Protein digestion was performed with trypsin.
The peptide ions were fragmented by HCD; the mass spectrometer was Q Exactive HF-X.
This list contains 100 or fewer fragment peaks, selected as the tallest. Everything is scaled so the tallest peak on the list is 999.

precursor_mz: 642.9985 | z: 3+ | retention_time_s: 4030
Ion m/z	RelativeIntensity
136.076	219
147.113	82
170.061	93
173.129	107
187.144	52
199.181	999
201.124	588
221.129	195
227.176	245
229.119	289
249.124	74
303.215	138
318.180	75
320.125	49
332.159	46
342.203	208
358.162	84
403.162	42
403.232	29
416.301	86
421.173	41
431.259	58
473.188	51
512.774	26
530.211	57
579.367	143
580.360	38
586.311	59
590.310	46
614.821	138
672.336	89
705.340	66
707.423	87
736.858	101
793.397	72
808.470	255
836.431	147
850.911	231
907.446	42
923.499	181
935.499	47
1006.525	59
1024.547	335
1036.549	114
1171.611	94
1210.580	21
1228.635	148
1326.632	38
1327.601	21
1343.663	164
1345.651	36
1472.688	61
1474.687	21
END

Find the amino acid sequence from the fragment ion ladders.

The precursor m/z of 642.9985 at charge 3+ translates to a neutral mass of 1925.974 Da.

y ions, from the C-terminus, starting at water plus a proton (19.018):
y1 147.113: +128.095 = K
y2 303.215: +156.102 = R
y3 416.301: +113.086 = L/I
y4 579.367: +163.066 = Y
y5 707.423: +128.056 = Q
y6 808.470: +101.047 = T
y7 923.499: +115.029 = D
y8 1024.547: +101.048 = T
y9 1171.611: +147.064 = F
y10 1228.635: +57.024 = G
y11 1343.663: +115.028 = D
From: last y ion; to: whole peptide (MH+); difference: 583.32 = residues left unassigned

From the N-terminus, the b series, with one proton (1.007) as its origin:
b2 227.176: +226.169 = perhaps L/I + L/I
b3 342.203: +115.027 = D

The complement of y 1343.663 lies 242.12 from b 342.203: a gap (could be E + L/I, or K + N, in either order)

These singly charged ions give only part of the sequence: [226.169 Da]D[242.12 Da]DGFTDTQYLRK. L is written for L/I.

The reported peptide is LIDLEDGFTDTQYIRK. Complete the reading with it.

Gap 226.169 -> LI (226.168)
Gap 242.12 -> LE (242.127)
Its calculated mass is 1925.973 Da, and the precursor gives 1925.974.

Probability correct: 99%
Peak annotations:
* 136.076 = imm Y
* 147.113 = y1
* 199.181 = a2
* 201.124 = int(ID-CO)
* 221.129 = int(FT-CO)
* 227.176 = b2
* 229.119 = int(ID)
* 249.124 = int(FT)
* 303.215 = y2
* 320.125 = int(DGF)
* 342.203 = b3
* 358.162 = int(DLE)
* 416.301 = y3
* 421.173 = int(DGFT)
* 473.188 = int(DLED)
* 512.774 = y8²⁺
* 579.367 = y4
* 586.311 = y9²⁺
* 614.821 = y10²⁺
* 672.336 = y11²⁺
* 707.423 = y5
* 736.858 = y12²⁺
* 793.397 = y13²⁺
* 808.470 = y6
* 850.911 = y14²⁺
* 907.446 = y15²⁺
* 923.499 = y7
* 1006.525 = y8-H2O
* 1024.547 = y8
* 1171.611 = y9
* 1228.635 = y10
* 1326.632 = y11-NH3
* 1343.663 = y11